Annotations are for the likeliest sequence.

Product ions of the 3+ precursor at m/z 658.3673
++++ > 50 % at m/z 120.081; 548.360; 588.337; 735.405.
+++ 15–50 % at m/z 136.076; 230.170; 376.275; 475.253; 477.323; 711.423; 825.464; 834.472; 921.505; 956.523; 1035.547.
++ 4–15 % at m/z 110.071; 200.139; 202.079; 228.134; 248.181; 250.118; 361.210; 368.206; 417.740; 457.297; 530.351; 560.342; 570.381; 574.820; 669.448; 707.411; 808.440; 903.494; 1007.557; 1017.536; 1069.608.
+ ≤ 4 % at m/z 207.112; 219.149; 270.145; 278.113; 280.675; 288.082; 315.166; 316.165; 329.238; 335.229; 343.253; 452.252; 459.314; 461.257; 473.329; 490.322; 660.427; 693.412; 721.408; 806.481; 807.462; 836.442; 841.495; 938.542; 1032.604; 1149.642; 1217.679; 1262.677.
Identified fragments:
m/z 376.275: y1
m/z 477.323: y2
m/z 548.360: y3
m/z 711.423: y4
m/z 825.464: y5
m/z 938.542: y6
m/z 361.210: b1
m/z 475.253: b2
m/z 588.337: b3
m/z 735.405: b4
m/z 834.472: b5
m/z 921.505: b6
m/z 1035.547: b7
m/z 1262.677: b9
m/z 459.314: y2-H2O
m/z 530.351: y3-H2O
m/z 693.412: y4-H2O
m/z 807.462: y5-H2O
m/z 808.440: y5-NH3
m/z 903.494: b6-H2O
m/z 1017.536: b7-H2O
m/z 560.342: a3
m/z 707.411: a4
m/z 806.481: a5
m/z 1007.557: a7
m/z 200.139: internal NI-CO
m/z 228.134: internal NI
m/z 250.118: internal NY-CO
m/z 278.113: internal NY
m/z 315.166: internal SNI
m/z 120.081: imm F
m/z 136.076: imm Y
m/z 230.170: intact tag
ID: (+229.16)-MNIFVSNINYATK(+229.16)
Probability correct: 99%
Calculated monoisotopic mass: 1972.0858 Da
Precursor mass error: -2.9 ppm
Matched intensity: 79%
Bond coverage: 12 of 12
Precursor neutral mass: 1972.080 Da
Residues the ladder does not order: none

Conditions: The sample was obtained from Chryseobacterium sp. P567. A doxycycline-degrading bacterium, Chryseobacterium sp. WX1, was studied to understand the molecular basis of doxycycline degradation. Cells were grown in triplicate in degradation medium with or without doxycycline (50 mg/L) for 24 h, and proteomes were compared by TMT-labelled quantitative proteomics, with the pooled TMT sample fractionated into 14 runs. Experimental condition: strain: WX1; material: cells; time: 24 h; medium: doxycycline degradation medium. The digestion used trypsin. For these measurements the instrument was Orbitrap Exploris 480 and fragmentation was done by HCD.